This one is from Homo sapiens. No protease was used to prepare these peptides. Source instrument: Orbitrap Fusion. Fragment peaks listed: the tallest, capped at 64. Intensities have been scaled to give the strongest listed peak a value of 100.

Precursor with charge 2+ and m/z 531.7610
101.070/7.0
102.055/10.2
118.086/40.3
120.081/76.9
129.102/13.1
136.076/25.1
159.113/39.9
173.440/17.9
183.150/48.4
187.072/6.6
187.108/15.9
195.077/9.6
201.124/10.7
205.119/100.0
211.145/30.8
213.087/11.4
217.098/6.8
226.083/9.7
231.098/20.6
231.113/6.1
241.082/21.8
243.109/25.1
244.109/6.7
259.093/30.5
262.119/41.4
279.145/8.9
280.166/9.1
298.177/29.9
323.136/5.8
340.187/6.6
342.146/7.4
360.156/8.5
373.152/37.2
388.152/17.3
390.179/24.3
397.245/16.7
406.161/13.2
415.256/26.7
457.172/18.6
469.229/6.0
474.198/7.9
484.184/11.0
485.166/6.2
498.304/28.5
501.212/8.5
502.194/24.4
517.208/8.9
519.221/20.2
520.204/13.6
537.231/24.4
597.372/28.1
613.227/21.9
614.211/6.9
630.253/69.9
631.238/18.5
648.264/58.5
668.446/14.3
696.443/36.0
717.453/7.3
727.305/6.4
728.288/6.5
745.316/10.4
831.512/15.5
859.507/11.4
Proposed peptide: EEFNQPLSV
Confidence: 0.99
Could also be: -
Chemical formula: C47H71N11O17; Backbone bonds with an ion: 7 of 8; Source protein: SCL-interrupting locus protein (STIL, Q15468); Residues: 862-870; Species: Homo sapiens; Observed mass: 1061.507 Da
Annotation:
101.070 Imm-Q
102.055 a1
118.086 y1
120.081 Imm-F
183.150 int. PL-28
187.108 y2-18
201.124 int. LS
205.119 y2
211.145 int. PL
231.098 a2
241.082 b2-18
243.109 int. NQ
259.093 b2
262.119 int. FN
280.166 int. PLS-18
298.177 int. PLS
388.152 b3-18
390.179 int. FNQ
397.245 y4-18
406.161 b3
415.256 y4
502.194 b4-18
519.221 int. EFNQ
520.204 b4
630.253 b5-18
631.238 b5-17
648.264 b5
727.305 b6-18
728.288 b6-17
745.316 b6